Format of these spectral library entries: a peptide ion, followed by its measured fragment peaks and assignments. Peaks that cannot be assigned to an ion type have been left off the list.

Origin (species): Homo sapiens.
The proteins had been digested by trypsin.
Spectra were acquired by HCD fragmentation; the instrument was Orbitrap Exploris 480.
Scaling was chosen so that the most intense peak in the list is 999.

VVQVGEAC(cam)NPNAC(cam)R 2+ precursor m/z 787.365
mz 171.149 abund 431 = a(2)
mz 175.119 abund 102 = y(1)
mz 187.070 abund 117 = internal GE
mz 199.143 abund 291 = b(2)
mz 200.138 abund 225 = internal VQ-CO
mz 228.134 abund 152 = internal VQ
mz 258.106 abund 61 = internal GEA
mz 286.138 abund 42 = internal VGE
mz 327.201 abund 659 = b(3)
mz 335.147 abund 106 = y(2)
mz 406.186 abund 57 = y(3)
mz 600.254 abund 56 = y(5)-NH3
mz 617.280 abund 369 = y(5)
mz 731.323 abund 167 = y(6)
mz 891.355 abund 298 = y(7)
mz 962.386 abund 358 = y(8)
mz 1091.430 abund 191 = y(9)
mz 1148.451 abund 999 = y(10)
mz 1247.520 abund 507 = y(11)
mz 1358.558 abund 70 = y(12)-NH3
mz 1375.581 abund 169 = y(12)
Match confidence: 0.99